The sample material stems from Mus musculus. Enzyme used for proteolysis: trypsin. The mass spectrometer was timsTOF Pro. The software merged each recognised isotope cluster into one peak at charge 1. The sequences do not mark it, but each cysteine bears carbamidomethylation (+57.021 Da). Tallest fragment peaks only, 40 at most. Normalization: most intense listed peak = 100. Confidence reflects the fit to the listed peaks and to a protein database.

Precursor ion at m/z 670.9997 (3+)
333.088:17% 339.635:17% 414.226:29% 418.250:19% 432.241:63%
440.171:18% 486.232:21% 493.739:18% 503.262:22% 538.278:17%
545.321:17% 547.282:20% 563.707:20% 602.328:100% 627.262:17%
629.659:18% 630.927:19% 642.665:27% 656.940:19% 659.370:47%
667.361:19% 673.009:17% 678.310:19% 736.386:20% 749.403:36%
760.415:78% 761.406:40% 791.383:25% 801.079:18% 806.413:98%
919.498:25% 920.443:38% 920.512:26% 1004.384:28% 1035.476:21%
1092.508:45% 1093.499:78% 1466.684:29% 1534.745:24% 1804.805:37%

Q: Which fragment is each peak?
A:
- y(4), 432.241
- y(5), 545.321
- y(6), 659.370
- y(7), 760.415
- y(8), 920.443
- y(9), 1035.476
- y(10), 1092.508
- b(4), 503.262
- b(5), 602.328
- b(6), 749.403
- b(7), 806.413
- b(8), 919.498
- b(13), 1466.684
- b(4)-17, 486.232
- int GDC, 333.088

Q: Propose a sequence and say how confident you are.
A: KYPNVFGIGDCTNLPTSK (0.99)

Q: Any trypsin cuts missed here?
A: 1 in total, after K1.

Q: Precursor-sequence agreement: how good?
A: -5.4 ppm, based on a calculated m/z of 671.0033.

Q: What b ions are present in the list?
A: b4, b5, b6, b7, b8 and b13.

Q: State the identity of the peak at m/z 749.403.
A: m/z 749.403 represents b(6), namely the first 6 residues (KYPNVF), charge 1+.